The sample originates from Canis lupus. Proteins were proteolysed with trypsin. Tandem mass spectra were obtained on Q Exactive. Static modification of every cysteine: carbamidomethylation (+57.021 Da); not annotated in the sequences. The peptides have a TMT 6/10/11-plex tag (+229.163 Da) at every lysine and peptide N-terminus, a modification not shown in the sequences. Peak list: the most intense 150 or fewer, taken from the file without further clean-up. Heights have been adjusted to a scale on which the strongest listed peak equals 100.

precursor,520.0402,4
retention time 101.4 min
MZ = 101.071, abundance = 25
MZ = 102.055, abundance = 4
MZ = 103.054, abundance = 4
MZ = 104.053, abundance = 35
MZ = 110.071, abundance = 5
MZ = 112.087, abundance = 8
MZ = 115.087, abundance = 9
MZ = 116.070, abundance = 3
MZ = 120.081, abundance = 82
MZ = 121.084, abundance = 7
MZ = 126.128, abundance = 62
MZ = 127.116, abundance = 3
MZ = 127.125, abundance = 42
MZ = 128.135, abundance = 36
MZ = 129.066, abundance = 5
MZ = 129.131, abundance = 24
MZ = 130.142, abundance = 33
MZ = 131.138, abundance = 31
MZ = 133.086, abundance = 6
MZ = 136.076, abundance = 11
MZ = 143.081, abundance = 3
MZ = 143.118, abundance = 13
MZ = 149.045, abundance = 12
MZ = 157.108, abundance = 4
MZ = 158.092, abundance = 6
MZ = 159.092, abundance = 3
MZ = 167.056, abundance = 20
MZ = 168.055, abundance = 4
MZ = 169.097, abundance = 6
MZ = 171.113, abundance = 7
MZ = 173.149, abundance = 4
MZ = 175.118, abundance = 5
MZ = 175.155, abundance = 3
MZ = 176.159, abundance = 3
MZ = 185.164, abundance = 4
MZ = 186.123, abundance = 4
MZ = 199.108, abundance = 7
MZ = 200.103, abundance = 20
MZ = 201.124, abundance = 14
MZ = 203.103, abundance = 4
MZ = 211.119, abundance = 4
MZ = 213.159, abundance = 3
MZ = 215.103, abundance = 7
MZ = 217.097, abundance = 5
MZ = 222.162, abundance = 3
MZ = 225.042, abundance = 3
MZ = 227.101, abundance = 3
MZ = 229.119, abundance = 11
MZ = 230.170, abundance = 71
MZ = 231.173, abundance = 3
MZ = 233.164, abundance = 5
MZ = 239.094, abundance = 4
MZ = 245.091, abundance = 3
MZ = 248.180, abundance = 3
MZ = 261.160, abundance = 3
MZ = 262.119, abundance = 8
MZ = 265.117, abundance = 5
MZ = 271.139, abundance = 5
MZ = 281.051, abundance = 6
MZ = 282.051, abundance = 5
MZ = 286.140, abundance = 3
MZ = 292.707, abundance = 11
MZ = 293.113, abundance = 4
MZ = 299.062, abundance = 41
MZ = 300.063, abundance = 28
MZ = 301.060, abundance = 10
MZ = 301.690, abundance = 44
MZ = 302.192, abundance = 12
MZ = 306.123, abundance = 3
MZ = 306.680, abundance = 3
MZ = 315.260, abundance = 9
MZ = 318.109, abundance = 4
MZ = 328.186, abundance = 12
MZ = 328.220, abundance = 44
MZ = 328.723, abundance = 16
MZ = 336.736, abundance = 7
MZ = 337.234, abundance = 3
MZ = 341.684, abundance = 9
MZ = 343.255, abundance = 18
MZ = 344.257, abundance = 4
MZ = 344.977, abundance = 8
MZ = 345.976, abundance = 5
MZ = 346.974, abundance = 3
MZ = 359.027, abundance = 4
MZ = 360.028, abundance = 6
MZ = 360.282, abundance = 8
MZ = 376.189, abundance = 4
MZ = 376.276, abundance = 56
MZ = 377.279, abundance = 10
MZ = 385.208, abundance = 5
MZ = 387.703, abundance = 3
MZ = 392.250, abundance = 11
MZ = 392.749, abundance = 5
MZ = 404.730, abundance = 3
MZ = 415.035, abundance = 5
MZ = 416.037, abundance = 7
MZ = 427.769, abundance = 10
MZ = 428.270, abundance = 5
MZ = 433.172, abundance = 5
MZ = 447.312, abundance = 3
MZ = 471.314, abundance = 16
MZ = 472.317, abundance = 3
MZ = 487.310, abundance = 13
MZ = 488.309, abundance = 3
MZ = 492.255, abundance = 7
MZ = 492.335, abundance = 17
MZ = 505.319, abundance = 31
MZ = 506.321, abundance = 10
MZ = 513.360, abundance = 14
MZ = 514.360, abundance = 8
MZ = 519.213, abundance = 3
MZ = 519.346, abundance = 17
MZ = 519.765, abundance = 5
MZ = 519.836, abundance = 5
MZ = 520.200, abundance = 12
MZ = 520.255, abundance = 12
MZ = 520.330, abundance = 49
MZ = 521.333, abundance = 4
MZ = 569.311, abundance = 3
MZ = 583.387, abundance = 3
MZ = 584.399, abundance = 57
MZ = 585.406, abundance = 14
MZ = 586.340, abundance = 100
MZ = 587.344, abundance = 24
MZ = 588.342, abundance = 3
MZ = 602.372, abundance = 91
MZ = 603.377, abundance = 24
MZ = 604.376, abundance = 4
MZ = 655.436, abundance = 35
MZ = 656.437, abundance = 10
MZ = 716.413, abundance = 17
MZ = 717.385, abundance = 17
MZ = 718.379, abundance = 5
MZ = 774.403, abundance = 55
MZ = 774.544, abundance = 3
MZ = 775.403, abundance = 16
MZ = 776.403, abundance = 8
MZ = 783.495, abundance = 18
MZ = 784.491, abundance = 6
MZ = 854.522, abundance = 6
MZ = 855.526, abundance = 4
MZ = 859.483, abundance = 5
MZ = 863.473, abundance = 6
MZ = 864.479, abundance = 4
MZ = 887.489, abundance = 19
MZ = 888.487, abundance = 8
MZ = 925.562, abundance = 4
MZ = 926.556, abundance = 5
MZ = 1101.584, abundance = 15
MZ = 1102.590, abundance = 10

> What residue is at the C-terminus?
Lysine, i.e. K.

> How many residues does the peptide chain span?
Its length is 14 residues.

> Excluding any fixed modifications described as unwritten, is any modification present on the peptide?
No, none.

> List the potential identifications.
LQDMGLVDLFNPEK - 99%

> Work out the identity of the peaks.
101.071 Q immonium | 102.055 E immonium | 104.053 M immonium | 120.081 F immonium | 121.084 F immonium isotope | 126.128 reporter ion | 127.125 reporter ion | 128.135 reporter ion | 129.131 reporter ion | 130.142 reporter ion | 131.138 reporter ion | 143.118 int(GL-CO) | 171.113 int(GL) | 185.164 int(LV-CO) | 199.108 int(PE-CO) | 201.124 int(DL-CO) | 213.159 int(LV) | 215.103 int(VD) | 227.101 int(PE) | 229.119 int(DL) | 230.170 whole tag | 231.173 whole tag isotope | 233.164 int(LF-CO) | 261.160 int(LF) | 262.119 int(FN) | 301.690 y3²⁺ | 302.192 y3²⁺ isotope | 315.260 a1 | 328.186 int(LVD) | 343.255 b1 | 344.257 b1 isotope | 376.189 int(DLF) | 376.276 y1 | 377.279 y1 isotope | 385.208 int(GLVD) | 471.314 b2 | 472.317 b2 isotope | 487.310 y2-H2O | 488.309 y2-H2O isotope | 505.319 y2 | 506.321 y2 isotope | 569.311 b3-NH3 | 586.340 b3 | 587.344 b3 isotope | 588.342 b3 2nd isotope | 602.372 y3 | 603.377 y3 isotope | 604.376 y3 2nd isotope | 716.413 y4 | 717.385 b4 | 774.403 b5 | 775.403 b5 isotope | 776.403 b5 2nd isotope | 887.489 b6 | 888.487 b6 isotope | 1101.584 b8 | 1102.590 b8 isotope